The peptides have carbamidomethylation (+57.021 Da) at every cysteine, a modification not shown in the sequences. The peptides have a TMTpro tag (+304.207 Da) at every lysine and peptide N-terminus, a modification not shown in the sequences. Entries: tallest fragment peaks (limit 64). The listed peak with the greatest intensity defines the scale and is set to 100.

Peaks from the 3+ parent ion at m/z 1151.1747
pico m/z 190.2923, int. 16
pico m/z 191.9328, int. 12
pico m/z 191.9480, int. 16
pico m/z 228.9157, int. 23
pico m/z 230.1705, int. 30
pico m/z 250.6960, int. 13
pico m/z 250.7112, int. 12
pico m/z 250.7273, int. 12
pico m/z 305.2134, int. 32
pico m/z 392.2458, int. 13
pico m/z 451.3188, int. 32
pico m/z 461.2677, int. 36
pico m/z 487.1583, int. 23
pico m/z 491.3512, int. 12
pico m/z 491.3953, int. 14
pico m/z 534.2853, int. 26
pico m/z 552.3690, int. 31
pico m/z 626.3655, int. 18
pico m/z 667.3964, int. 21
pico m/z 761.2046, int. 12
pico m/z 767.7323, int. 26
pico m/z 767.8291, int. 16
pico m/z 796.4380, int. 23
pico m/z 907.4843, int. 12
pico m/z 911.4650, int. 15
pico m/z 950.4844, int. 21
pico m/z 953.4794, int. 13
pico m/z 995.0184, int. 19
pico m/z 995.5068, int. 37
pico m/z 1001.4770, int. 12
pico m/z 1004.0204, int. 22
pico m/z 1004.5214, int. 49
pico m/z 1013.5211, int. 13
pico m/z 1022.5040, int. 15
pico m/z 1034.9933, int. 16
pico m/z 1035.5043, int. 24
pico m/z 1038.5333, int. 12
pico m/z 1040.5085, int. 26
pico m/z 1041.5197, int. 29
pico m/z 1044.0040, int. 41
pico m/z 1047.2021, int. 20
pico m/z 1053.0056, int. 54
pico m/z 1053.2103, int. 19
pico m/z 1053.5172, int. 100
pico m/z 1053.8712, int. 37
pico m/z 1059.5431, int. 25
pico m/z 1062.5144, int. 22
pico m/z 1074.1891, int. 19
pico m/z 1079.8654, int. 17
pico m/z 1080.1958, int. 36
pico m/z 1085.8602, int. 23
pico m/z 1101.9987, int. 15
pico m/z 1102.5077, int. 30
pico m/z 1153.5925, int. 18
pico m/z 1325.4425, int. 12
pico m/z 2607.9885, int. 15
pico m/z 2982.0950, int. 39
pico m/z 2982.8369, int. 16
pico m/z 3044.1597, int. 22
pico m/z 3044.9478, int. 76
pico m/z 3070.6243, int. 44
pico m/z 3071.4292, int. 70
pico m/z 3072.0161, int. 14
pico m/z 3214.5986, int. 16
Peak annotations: tag ion = 305.2134, y1 = 451.3188, b2 = 534.2853, y2 = 552.3690, b6^2 = 626.3655, y3 = 667.3964, y4 = 796.4380, y5 = 911.4650, y6-H2O = 1022.5040, y6 = 1040.5085, y6 M+1 = 1041.5197, y7 = 1153.5925
Assignment: NDGVKES(ph)S(ph)ES(ph)TNTTIEDEDTK
How sure: 0.10
Other possibilities: NDGVKESS(ph)ES(ph)T(ph)NTTIEDEDTK, probability 0.05; NDGVKESS(ph)ES(ph)TNT(ph)TIEDEDTK, probability 0.05; NDGVKES(ph)S(ph)EST(ph)NTTIEDEDTK, probability 0.05
The site of the modification is ambiguous.
Observed mass: 3450.502 Da

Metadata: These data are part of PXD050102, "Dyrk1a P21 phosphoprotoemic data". Organism of origin: Mus musculus. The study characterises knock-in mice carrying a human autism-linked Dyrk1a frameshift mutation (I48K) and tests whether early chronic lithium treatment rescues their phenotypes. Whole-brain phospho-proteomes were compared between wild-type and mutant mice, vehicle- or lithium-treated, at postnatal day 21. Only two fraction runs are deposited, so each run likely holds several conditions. The sample: material: whole brain; time: postnatal day 21; extract: phosphopeptide immunoaffinity enrichment. Enzyme used for proteolysis: trypsin. Spectra were recorded on Orbitrap Fusion using HCD fragmentation.